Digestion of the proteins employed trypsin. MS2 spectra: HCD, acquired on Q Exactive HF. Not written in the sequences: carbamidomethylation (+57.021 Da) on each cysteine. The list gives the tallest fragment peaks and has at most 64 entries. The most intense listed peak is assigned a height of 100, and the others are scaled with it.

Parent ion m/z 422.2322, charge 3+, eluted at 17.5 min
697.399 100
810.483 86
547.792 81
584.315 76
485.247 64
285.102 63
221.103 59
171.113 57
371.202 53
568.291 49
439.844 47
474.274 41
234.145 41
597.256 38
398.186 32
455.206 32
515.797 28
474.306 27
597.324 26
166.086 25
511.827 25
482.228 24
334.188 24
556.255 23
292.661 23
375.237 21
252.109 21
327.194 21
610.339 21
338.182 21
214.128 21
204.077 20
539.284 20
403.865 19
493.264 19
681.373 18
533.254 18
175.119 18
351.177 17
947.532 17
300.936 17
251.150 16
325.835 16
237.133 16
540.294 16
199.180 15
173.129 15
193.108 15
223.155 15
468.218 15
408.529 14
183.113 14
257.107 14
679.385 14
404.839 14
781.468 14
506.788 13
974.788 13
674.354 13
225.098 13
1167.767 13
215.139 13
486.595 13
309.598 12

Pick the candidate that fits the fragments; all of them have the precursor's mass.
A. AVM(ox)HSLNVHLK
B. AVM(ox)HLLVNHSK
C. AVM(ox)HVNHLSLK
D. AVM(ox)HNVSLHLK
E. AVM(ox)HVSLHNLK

Answer: B (AVM(ox)HLLVNHSK). Matching the b and y ions to the spectrum gives 7 for A, 14 for B, 7 for C, 7 for D and 7 for E.

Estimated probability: 0.99
Labelled peaks: [(234.145, "y(2)"), (371.202, "y(3)"), (485.247, "y(4)"), (584.315, "y(5)"), (292.661, "y(5)²⁺"), (697.399, "y(6)"), (810.483, "y(7)"), (474.274, "y(8)²⁺"), (547.792, "y(9)²⁺"), (597.324, "y(10)²⁺"), (171.113, "b(2)"), (455.206, "b(4)"), (568.291, "b(5)"), (681.373, "b(6)"), (468.218, "y(4)-NH3"), (679.385, "y(6)-H2O"), (539.284, "y(9)-NH3²⁺"), (540.294, "a(5)"), (223.155, "int. HL-CO"), (225.098, "int. HS"), (251.150, "int. HL"), (252.109, "int. NH"), (257.107, "int. M(ox)H-CO"), (285.102, "int. M(ox)H"), (351.177, "int. VNH"), (398.186, "int. M(ox)HL")]